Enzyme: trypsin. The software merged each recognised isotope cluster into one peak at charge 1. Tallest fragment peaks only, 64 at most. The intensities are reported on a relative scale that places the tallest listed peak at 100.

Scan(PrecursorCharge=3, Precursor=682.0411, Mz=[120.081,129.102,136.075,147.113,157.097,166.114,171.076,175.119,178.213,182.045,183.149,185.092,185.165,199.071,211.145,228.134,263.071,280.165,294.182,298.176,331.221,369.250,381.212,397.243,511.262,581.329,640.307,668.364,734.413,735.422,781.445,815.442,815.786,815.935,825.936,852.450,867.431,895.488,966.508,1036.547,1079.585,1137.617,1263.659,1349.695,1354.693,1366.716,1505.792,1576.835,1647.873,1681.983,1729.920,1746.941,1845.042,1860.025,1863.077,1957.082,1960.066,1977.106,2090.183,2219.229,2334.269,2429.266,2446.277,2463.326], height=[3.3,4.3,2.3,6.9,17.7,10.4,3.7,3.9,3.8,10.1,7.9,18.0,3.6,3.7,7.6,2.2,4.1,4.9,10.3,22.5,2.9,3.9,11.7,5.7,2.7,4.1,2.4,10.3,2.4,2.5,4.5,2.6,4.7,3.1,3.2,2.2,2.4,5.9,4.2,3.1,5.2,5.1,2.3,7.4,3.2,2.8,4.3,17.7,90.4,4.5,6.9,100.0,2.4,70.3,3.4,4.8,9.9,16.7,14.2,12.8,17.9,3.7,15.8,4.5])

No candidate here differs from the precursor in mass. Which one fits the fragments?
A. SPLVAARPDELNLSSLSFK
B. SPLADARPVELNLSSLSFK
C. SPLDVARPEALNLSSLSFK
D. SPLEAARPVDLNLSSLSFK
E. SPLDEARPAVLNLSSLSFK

Result: A, SPLVAARPDELNLSSLSFK. Matched b and y ions per candidate: 20 for A, 15 for B, 14 for C, 14 for D and 14 for E.

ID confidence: 99%
Fragment assignments: 147.11 y1+, 294.18 y2+, 381.21 y3+, 581.33 y5+, 668.36 y6+, 781.45 y7+, 895.49 y8+, 1137.62 y10+, 1349.70 y12+, 1505.79 y13+, 1576.84 y14+, 1647.87 y15+, 1746.94 y16+, 1860.03 y17+, 1957.08 y18+, 185.09 b2+, 298.18 b3+, 397.24 b4+, 1036.55 b10+, 1263.66 b12+, 129.10 y1-H2O+, 815.44 y15-H2O++, 815.94 y15-NH3++, 1729.92 y16-NH3+, 280.17 b3-H2O+, 157.10 a2+, 369.25 a4+, 183.15 internal PL-CO, 211.15 internal PL, 228.13 internal LN, 120.08 Imm-F